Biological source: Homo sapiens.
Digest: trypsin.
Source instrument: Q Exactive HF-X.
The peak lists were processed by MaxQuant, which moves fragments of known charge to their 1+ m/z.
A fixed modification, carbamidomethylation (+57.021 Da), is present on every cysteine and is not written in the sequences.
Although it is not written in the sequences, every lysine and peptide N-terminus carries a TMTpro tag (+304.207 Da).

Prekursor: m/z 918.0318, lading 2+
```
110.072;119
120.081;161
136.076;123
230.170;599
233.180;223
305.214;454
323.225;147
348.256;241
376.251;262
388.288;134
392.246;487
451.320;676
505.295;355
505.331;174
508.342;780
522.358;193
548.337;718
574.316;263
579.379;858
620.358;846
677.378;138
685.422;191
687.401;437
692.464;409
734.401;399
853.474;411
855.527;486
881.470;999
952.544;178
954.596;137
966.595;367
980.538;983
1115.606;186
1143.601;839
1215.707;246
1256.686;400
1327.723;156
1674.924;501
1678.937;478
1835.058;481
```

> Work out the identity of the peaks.
120.081 -> imm. F; 136.076 -> imm. Y; 305.214 -> tag ion; 392.246 -> b1+; 451.320 -> y1+; 505.331 -> b2+; 508.342 -> y2+; 579.379 -> y3+; 620.358 -> b3+; 677.378 -> b4+; 692.464 -> y4+; 734.401 -> b5+; 853.474 -> a6+; 855.527 -> y5+; 881.470 -> b6+; 952.544 -> a7+; 954.596 -> y6+; 980.538 -> b7+; 1115.606 -> a8+; 1143.601 -> b8+; 1215.707 -> y9+; 1256.686 -> b9+; 1327.723 -> b10+; 1835.058 -> precursor+

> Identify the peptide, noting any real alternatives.
SLDGGFVYIAGK 99%

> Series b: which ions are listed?
b1, b2, b3, b4, b5, b6, b7, b8, b9 and b10.

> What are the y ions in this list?
y1, y2, y3, y4, y5, y6 and y9.

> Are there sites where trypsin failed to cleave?
None were missed.